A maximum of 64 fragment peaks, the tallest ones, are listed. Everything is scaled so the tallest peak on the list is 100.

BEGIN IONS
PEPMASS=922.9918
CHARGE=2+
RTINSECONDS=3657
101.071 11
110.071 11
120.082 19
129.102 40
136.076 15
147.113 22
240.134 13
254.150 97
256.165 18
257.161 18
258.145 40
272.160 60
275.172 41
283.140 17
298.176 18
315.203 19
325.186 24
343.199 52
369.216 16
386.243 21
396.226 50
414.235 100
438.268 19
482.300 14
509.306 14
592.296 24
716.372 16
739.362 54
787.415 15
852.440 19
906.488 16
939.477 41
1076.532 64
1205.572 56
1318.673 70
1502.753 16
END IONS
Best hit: ASLAAILEHSLFSTEQK [99%]
Elemental formula: C82H133N21O27 | Monoisotopic mass: 1843.9680 Da | Error: +0.6 ppm | Share of listed intensity explained: 88% | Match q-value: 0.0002 | Protein match: MORC family CW-type zinc finger protein 3 (Morc3, F7BJB9) | Position in protein: 164-180 | Protein's organism: Mus musculus | Residues whose order the peaks leave open: A1-L3, S13-E15
Fragment assignments: 101.071 (Q immonium) | 110.071 (H immonium) | 120.082 (F immonium) | 129.102 (y1-H2O) | 147.113 (y1) | 254.150 (b3-H2O) | 256.165 (internal LAA) | 257.161 (y2-H2O) | 258.145 (y2-NH3) | 272.160 (b3) | 275.172 (y2) | 315.203 (a4) | 325.186 (b4-H2O) | 343.199 (b4) | 386.243 (a5) | 396.226 (b5-H2O) | 414.235 (b5) | 509.306 (b6-H2O) | 592.296 (y5) | 716.372 (y12²⁺) | 739.362 (y6) | 787.415 (y14²⁺) | 852.440 (y7) | 939.477 (y8) | 1076.532 (y9) | 1205.572 (y10) | 1318.673 (y11)

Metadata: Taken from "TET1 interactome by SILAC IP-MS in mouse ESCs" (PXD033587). The sample material stems from Mus musculus. The sample: material: embryonic stem cells; silac mix: Tet1 FLAG IP (light) vs empty vector IP (heavy). The protease used was trypsin. The instrument in this experiment was LTQ Orbitrap Velos; ions were fragmented by HCD.